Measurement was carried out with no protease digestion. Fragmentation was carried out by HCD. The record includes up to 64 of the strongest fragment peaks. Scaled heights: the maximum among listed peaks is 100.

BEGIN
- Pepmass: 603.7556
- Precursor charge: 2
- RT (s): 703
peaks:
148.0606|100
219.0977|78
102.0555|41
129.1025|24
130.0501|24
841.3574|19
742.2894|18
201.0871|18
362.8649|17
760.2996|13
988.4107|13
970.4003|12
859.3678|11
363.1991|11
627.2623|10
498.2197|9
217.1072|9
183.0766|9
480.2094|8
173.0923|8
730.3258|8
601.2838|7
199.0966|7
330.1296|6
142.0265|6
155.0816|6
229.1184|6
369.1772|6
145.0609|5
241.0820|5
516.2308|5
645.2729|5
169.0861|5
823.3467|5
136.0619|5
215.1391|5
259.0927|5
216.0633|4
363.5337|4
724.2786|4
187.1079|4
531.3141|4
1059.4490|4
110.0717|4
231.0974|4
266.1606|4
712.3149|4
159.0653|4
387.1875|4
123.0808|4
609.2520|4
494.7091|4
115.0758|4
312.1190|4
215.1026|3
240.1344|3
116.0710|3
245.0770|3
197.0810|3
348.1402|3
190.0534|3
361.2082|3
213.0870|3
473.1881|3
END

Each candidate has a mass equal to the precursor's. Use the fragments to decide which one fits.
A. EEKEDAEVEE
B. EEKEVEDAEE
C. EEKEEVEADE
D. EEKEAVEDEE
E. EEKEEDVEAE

EEKEEDVEAE, listed as E. Matched b and y fragment ions: 5 for A, 7 for B, 6 for C, 5 for D and 12 for E.

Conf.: confident, 99%
Assigned peaks: a1 102.0555 | y1-H2O 130.0501 | y1 148.0606 | internal-DV-CO 187.1079 | y2-H2O 201.0871 | internal-DV 215.1026 | y2 219.0977 | internal-VE 229.1184 | a2 231.0974 | b2-H2O 241.0820 | internal-ED 245.0770 | b2 259.0927 | y3-H2O 330.1296 | y3 348.1402 | b3-H2O 369.1772 | b3 387.1875 | internal-EEDV 473.1881 | b8²⁺ 494.7091 | b4-H2O 498.2197 | b4 516.2308 | b5-H2O 627.2623 | b5 645.2729 | b6-H2O 742.2894 | b6 760.2996 | b7-H2O 841.3574 | b7 859.3678 | b8-H2O 970.4003 | b8 988.4107 | b9 1059.4490